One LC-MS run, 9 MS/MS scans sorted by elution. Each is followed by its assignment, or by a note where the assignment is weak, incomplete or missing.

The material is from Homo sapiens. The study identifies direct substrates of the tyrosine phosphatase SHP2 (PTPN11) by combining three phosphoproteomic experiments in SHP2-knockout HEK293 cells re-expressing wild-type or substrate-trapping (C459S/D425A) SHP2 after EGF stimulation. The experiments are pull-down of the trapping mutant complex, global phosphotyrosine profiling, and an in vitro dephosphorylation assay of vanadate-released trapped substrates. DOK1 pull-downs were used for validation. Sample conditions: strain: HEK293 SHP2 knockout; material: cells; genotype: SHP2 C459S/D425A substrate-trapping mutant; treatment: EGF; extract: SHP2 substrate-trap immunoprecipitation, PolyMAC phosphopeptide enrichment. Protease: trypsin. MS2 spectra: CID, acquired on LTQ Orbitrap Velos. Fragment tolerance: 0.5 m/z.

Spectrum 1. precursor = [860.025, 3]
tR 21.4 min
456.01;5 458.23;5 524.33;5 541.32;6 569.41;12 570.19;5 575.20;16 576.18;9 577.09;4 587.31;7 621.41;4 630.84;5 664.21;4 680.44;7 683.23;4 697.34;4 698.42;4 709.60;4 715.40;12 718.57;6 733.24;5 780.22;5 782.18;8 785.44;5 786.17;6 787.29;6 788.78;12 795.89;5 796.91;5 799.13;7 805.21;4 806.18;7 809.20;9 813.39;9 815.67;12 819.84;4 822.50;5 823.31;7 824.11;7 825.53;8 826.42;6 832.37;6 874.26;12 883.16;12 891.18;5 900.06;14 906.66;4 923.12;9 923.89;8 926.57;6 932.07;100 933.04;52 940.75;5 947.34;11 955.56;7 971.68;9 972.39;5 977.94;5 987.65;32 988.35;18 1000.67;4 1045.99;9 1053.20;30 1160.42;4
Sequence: C[+58.0055]PSQLQPAPREEETGTEEY[+79.9663]M[+15.9949]K at M+1 (confidence 0.40) or C[+58.0055]PSQLQ[+0.9840]PAPREEET[+79.9663]GTEEYM[+15.9949]K (confidence 0.15) or C[+58.0055]PSQLQPAPREEET[+79.9663]GTEEYM[+15.9949]K at M+1 (confidence 0.05)
Observed mass: 2577.053 Da (M+1 peak)
Fragment ions (first sequence): 932.07 = y15^2, 587.31 = b5, 715.40 = b6 +Q, 923.12 = y15-H2O^2, 697.34 = b6-H2O, 947.34 = b17-H2O^2

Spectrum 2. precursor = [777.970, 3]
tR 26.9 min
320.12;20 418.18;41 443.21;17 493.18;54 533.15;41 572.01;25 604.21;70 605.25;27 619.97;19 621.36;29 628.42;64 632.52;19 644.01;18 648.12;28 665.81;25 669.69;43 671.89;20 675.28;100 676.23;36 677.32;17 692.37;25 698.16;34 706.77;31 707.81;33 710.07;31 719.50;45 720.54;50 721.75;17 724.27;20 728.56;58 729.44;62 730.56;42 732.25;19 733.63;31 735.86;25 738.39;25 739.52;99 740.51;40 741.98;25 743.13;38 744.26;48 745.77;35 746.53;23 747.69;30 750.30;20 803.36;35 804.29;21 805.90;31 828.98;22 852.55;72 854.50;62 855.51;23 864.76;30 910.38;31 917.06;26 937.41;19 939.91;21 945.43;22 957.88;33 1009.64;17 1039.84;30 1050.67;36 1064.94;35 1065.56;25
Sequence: GPVSGTEPEPVY(ph)SM(ox)EAADY(ph)R at M+1 (confidence 0.65) or GPVSGTEPEPVYS(ph)M(ox)EAADY(ph)R at M+1 (confidence 0.30)
Organism: Homo sapiens | Observed mass: 2330.888 Da (M+1 peak)
Fragment ions (first sequence): 418.18 = y2 +Y(ph)R, 533.15 = y3 +D, 604.21 = y4 +A, 675.28 = y5 +A, 739.52 = y11^2, 852.55 = y13^2 +PE, 917.06 = y14^2 +E, 1039.84 = y17^2 +SGT, 628.42 = b7, 854.50 = b9 +PE, 1050.67 = b11 +PV, 828.98 = b15^2, 864.76 = b16^2 +A, 957.88 = b18^2 +AD, 605.25 = y4 isotope, 676.23 = y5 isotope, 855.51 = b9 isotope

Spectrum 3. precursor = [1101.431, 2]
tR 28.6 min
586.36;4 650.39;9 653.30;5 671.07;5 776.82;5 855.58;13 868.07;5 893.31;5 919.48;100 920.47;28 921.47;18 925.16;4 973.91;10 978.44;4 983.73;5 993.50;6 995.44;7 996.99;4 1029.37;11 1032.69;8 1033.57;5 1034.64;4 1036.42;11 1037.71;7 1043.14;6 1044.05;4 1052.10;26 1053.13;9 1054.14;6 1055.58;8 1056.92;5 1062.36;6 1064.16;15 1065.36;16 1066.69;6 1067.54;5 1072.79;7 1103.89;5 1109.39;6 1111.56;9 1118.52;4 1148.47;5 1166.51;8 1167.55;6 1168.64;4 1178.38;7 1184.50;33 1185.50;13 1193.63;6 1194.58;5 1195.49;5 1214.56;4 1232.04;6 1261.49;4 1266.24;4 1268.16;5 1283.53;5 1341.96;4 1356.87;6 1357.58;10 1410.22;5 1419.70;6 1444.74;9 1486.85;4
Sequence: TAS[+79.9663]DTDSSYC[+58.0055]IPTAGM[+15.9949]SPSR at M+1 (confidence 0.30) or T[+79.9663]ASDTDSSYC[+58.0055]IPTAGM[+15.9949]SPSR at M+1 (confidence 0.30) or TASDTDSS[+79.9663]YC[+58.0055]IPTAGM[+15.9949]SPSR at M+1 (confidence 0.10) or TASDTDS[+79.9663]SYC[+58.0055]IPTAGM[+15.9949]SPSR at M+1 (confidence 0.10)
Observed mass: 2200.847 Da (M+1 peak)
Fragment ions (first sequence): 650.39 = y6, 919.48 = y9 +PTA, 1032.69 = y10 +I, 1193.63 = y11 +C[+58.0055], 653.30 = b6-H2O, 1184.50 = b11-H3PO4, 1052.10 = precursor-H3PO4^2, 920.47 = y9 isotope, 1033.57 = y10 isotope, 1185.50 = b11-H3PO4 isotope, 1194.58 = y11 isotope

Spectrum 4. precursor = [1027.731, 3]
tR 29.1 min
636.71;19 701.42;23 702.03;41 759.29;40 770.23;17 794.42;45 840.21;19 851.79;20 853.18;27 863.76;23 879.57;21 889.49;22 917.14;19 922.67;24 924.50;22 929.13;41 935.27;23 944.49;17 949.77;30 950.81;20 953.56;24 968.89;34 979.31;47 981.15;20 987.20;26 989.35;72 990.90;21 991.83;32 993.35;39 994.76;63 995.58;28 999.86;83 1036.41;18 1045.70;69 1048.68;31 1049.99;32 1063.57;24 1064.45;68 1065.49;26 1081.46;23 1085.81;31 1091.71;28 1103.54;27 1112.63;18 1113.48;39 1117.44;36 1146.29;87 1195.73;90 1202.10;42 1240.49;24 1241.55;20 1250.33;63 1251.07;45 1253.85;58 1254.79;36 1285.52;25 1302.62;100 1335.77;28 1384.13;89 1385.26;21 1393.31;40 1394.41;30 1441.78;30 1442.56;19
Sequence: VVDY(ph)SQFQESDDADEDY(ph)GRDSGPPTK at M+1 (confidence 0.30) or VVDYS(ph)QFQESDDADEDY(ph)GRDSGPPTK at M+1 (confidence 0.30) or VVDYS(ph)Q(deam)FQESDDADEDY(ph)GRDSGPPTK (confidence 0.10) or VVDYSQFQES(ph)DDADEDY(ph)GRDSGPPTK at M+1 (confidence 0.05)
Observed mass: 3080.171 Da (M+1 peak)
Fragment ions (first sequence): 701.42 = y7, 759.29 = y13^2, 794.42 = y14^2 +A, 851.79 = y15^2 +D, 1081.46 = y19^2, 1384.13 = y23^2, 1441.78 = y24^2 +D, 994.76 = y25^3 +V, 840.21 = b14^2, 1112.63 = b18^2, 1103.54 = b18-H2O^2

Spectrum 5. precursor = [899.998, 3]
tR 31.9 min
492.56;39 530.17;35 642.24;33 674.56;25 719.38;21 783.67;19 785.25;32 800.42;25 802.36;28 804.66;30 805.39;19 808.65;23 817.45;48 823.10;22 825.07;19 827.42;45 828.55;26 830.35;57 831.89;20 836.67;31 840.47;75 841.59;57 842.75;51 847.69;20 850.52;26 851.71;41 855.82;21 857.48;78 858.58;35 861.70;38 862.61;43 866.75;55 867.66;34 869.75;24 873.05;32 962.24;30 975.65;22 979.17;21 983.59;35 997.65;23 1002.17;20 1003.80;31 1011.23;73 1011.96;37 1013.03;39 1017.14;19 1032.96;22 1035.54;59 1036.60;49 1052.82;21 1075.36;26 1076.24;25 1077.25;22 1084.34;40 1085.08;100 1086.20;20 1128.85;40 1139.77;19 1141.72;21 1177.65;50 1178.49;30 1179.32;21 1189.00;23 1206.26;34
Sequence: DGGGGGEFY[+79.9663]GY[+79.9663]M[+15.9949]TMDRPLSHC[+58.0055]GR at M+1 (confidence 0.20) or DGGGGGEFY[+79.9663]GY[+79.9663]MTM[+15.9949]DRPLSHC[+58.0055]GR at M+1 (confidence 0.10) or DGGGGGEFYGY[+79.9663]MT[+79.9663]M[+15.9949]DRPLSHC[+58.0055]GR at M+1 (confidence 0.10) or DGGGGGEFY[+79.9663]GYMT[+79.9663]M[+15.9949]DRPLSHC[+58.0055]GR at M+1 (confidence 0.10)
Observed mass: 2696.972 Da (M+1 peak)
Fragment ions (first sequence): 827.42 = y7, 983.59 = y8 +R, 1011.23 = y15^2, 674.56 = y15^3, 1177.65 = y18^2 +GEF, 1206.26 = y19^2 +G, 800.42 = b14^2, 530.17 = y4 or b7, 1075.36 = b19-H2O^2 or y16-H2O^2, 1084.34 = b19^2 or y16^2, 828.55 = y7 isotope

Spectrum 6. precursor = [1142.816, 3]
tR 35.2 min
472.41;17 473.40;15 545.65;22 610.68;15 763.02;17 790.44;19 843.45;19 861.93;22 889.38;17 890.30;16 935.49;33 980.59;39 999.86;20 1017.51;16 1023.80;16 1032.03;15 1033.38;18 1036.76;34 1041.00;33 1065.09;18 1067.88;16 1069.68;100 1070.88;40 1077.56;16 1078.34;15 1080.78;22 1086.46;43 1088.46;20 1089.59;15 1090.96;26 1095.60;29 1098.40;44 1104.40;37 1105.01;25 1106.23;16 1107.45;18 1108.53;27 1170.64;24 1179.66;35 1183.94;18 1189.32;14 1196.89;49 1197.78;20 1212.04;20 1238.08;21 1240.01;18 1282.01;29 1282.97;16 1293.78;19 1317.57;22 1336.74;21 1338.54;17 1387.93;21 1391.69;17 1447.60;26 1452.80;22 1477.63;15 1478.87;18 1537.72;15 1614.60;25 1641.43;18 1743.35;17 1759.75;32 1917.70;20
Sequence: GPAES[+79.9663]PDEGITTTEGEGEC[+58.0055]EQTPEELEPVEK at M+1 (confidence 0.90)
Organism: Homo sapiens | Observed mass: 3425.426 Da (M+1 peak)
Fragment ions: 472.41 = y4, 843.45 = y7 +ELE, 1069.68 = y9 +PE, 1170.64 = y10 +T, 980.59 = y17^2, 1196.89 = y21^2, 1282.01 = y23^2 +GI, 1452.80 = y26^2 +PDE, 1033.38 = b10, 999.86 = b19^2, 935.49 = b10-H3PO4, 1447.60 = b14-H2O

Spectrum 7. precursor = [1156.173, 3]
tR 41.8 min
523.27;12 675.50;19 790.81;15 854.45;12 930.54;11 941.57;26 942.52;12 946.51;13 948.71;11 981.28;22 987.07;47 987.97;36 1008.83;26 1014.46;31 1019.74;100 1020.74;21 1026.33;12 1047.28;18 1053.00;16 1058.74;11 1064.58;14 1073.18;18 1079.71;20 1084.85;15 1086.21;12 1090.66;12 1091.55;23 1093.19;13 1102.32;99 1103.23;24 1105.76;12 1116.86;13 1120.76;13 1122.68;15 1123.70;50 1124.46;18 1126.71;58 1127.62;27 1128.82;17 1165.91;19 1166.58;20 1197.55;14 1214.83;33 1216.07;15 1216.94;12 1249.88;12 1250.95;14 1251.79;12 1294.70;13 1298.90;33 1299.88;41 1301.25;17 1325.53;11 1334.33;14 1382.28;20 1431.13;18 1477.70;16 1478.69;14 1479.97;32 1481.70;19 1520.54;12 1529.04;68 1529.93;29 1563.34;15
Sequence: TQT(ph)PPVS(ph)PAPQPTEERLPSS(ph)PVYEDAASFK (confidence 0.35) or T(ph)QTPPVS(ph)PAPQPTEERLPSS(ph)PVYEDAASFK (confidence 0.25) or TQT(ph)PPVS(ph)PAPQPTEERLPS(ph)SPVYEDAASFK (confidence 0.10) or T(ph)QTPPVS(ph)PAPQPTEERLPS(ph)SPVYEDAASFK (confidence 0.10)
Observed mass: 3465.497 Da
Fragment ions (first sequence): 523.27 = y5, 930.54 = y8 +YED, 1126.71 = y10 +PV, 1477.70 = y13 +PSS(ph), 1102.32 = y19^2, 1214.83 = y21^2 +PQ, 1298.90 = y23^2 +PA, 1382.28 = y24^2 +S(ph), 1529.04 = y27^2 +PPV, 1019.74 = y27^3, 946.51 = b17-H3PO4^2, 1165.91 = y20^2 or y21-H3PO4^2, 1249.88 = y23-H3PO4^2 or y22^2, 1479.97 = y26^2 or y27-H3PO4^2, 1123.70 = precursor-H3PO4^3, 1127.62 = y10 isotope, 1478.69 = y13 isotope

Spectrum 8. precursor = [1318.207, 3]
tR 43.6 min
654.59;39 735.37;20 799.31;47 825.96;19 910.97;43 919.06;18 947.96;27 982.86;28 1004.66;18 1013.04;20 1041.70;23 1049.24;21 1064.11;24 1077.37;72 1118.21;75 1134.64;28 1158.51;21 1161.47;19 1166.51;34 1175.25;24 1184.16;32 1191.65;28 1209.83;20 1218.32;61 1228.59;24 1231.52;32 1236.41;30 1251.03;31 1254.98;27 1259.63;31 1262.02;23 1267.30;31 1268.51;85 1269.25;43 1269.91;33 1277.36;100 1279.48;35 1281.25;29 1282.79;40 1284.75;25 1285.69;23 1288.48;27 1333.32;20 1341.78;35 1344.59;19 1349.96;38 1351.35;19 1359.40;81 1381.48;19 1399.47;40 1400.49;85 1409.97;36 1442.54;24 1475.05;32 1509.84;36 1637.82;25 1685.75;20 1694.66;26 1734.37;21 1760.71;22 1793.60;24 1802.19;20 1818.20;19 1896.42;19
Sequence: GFGSFRFPSGN(deam)QGGAGPSQGSGGGTGGSVYTEDNDDDLY(ph)G (confidence 0.25) or GFGSFRFPSGNQGGAGPSQGSGGGTGGSVYTEDNDDDLY(ph)G at M+1 (confidence 0.15) or GFGSFRFPSGNQGGAGPSQ(deam)GSGGGTGGSVYTEDNDDDLY(ph)G (confidence 0.05) or GFGSFRFPSGNQ(deam)GGAGPSQGSGGGTGGSVYTEDNDDDLY(ph)G (confidence 0.05)
Observed mass: 3951.599 Da
Fragment ions (first sequence): 1236.41 = y10, 1399.47 = y11 +Y, 799.31 = b7, 947.96 = b20^2, 1077.37 = b24^2, 1277.36 = b29^2, 1359.40 = b30^2 +Y, 1409.97 = b31^2 +T, 1818.20 = b38^2, 1381.48 = y11-H2O, 1694.66 = b36-H2O^2

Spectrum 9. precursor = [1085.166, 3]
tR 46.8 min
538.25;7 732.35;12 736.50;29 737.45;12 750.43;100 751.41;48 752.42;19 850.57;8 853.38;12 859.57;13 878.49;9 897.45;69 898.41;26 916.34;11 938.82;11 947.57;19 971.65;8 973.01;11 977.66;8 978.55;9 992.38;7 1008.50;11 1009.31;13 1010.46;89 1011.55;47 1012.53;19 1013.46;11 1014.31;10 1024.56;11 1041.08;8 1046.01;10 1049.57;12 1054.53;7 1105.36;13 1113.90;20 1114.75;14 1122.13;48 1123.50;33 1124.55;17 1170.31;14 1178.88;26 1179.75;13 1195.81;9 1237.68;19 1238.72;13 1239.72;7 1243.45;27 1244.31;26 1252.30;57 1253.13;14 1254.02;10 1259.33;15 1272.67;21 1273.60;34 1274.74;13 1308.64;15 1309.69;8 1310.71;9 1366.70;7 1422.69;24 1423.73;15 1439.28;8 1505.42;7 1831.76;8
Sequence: VVLHDGDPNEPVSDY(ph)INANIIM(ox)PEFETK at M+1 (confidence 0.35) or VVLHDGDPNEPVSDY(ph)INAN(deam)IIM(ox)PEFETK (confidence 0.25) or VVLHDGDPN(deam)EPVSDY(ph)INANIIM(ox)PEFETK (confidence 0.15) or VVLHDGDPNEPVSDY(ph)IN(deam)ANIIM(ox)PEFETK (confidence 0.10)
Organism: Homo sapiens | Observed mass: 3252.476 Da (M+1 peak)
Fragment ions (first sequence): 750.43 = y6, 897.45 = y7 +M(ox), 1010.46 = y8 +I, 1123.50 = y9 +I, 1237.68 = y10 +N, 1308.64 = y11 +A, 1422.69 = y12 +N, 1259.33 = y21^2, 736.50 = b7, 1272.67 = b12, 859.57 = b15^2 +SDY(ph), 916.34 = b16^2 +I, 973.01 = b17^2 +N, 1008.50 = b18^2 +A, 1122.13 = b20^2 +NI, 1178.88 = b21^2 +I, 1252.30 = b22^2 +M(ox), 732.35 = y6-H2O, 992.38 = y8-H2O, 850.57 = b15-H2O^2, 947.57 = b9 or y15^2, 737.45 = b7 isotope, 751.41 = y6 isotope, 898.41 = y7 isotope, 1011.55 = y8 isotope, 1124.55 = y9 isotope, 1238.72 = y10 isotope, 1309.69 = y11 isotope, 1423.73 = y12 isotope